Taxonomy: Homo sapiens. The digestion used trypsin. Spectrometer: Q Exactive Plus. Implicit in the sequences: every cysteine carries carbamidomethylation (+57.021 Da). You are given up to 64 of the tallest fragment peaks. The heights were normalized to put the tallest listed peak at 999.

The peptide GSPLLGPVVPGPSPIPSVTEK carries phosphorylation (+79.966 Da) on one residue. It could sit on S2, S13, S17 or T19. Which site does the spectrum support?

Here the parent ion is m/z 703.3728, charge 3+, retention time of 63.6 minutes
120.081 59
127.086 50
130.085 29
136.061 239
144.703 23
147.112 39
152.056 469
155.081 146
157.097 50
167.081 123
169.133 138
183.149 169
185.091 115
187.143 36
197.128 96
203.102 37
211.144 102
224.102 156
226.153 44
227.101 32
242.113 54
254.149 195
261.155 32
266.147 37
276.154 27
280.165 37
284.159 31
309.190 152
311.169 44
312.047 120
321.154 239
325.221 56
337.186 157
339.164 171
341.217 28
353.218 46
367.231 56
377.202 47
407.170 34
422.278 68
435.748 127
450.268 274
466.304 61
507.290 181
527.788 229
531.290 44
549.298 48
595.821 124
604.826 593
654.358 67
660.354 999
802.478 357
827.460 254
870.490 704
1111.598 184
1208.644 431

The site turns out to be S2: GS(ph)PLLGPVVPGPSPIPSVTEK. Modification at S2 explains y10^2 at 527.788, y12^2 at 604.826 and y12 at 1208.644; modification at S13 does not. Ion(s) y12^2 at 604.826, y6 at 660.354 and y8 at 870.490: match for S2, no match for S17. Compatible with y12^2 at 604.826, y6 at 660.354 and y8 at 870.490: S2. Not compatible: T19.

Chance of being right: 98%
Labelled peaks: 147.112 y1 +K; 276.154 y2 +E; 377.202 y3 +T; 660.354 y6 +PSV; 870.490 y8 +PI; 435.748 y8^2; 527.788 y10^2 +PS; 1111.598 y11 +G; 1208.644 y12 +P; 604.826 y12^2; 654.358 y13^2 +V; 130.085 y1-17; 595.821 y12-18^2; 224.102 b3-98; 337.186 b4-98; 450.268 b5-98; 507.290 b6-98; 802.478 b9-98; 127.086 internal GP-28; 155.081 internal GP; 157.097 internal PS-28; 167.081 internal PS-18; 169.133 internal PV-28; 183.149 internal PL-28; 185.091 internal PS; 197.128 internal PV; 211.144 internal PL; 242.113 internal GPS; 254.149 internal GPV; 266.147 internal PSV-18; 284.159 internal PSV; 339.164 internal PGPS; 353.218 internal GPVV; 367.231 internal LGPV; 549.298 internal PGPSPI